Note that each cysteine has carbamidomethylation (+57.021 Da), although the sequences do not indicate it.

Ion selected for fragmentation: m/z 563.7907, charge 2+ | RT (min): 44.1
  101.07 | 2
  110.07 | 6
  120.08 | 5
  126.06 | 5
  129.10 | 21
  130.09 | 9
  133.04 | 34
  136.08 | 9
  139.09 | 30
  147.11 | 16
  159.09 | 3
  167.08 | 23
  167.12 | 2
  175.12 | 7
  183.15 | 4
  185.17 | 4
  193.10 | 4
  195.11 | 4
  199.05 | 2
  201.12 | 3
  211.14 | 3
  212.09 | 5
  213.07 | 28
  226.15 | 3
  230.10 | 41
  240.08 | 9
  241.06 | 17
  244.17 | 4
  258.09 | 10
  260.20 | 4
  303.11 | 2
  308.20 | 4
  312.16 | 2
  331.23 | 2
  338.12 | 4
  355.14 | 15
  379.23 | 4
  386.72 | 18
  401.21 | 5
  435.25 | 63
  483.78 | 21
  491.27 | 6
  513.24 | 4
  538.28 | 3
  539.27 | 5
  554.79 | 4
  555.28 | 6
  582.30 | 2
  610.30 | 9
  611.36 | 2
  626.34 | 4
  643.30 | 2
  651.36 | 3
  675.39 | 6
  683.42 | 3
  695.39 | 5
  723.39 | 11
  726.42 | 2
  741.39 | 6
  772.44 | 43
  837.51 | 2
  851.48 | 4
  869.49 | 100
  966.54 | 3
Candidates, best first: {"CPPPLACALK": 0.99}
Elemental formula: C49H83N13O13S2; Calculated mass: 1125.5675 Da; Explained intensity: 68%; Bonds covered: 8 of 9; Organism: Mus musculus; Precursor neutral mass: 1125.567 Da; Order not fixed by the main ion series: L5-A6
Explained peaks: 129.10 = y1-H2O | 130.09 = y1-NH3 | 133.04 = a1 | 147.11 = y1 | 167.12 = internal PP-CO | 183.15 = internal PL-CO | 195.11 = internal PP | 211.14 = internal PL | 230.10 = a2 | 240.08 = b2-H2O | 258.09 = b2 | 260.20 = y2 | 303.11 = internal ACA | 308.20 = internal PPL | 331.23 = y3 | 355.14 = b3 | 379.23 = internal PPLA | 386.72 = y7++ | 435.25 = y8++ | 483.78 = y9++ | 491.27 = y4 | 513.24 = internal PLACA | 539.27 = internal PPLAC | 554.79 = prec-H2O++ | 610.30 = internal PPLACA | 626.34 = internal PLACAL | 675.39 = y6 | 772.44 = y7 | 869.49 = y8 | 966.54 = y9

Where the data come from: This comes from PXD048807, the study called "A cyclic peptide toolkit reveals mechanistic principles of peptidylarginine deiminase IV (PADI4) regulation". The biological material was derived from Mus musculus. The sample: strain: E14 mouse embryonic stem cells; material: cell lysate; genotype: stable expression of human PADI4; extract: cyclic peptide pull-down. Proteolysis: trypsin. MS/MS on Q Exactive, fragmentation by HCD.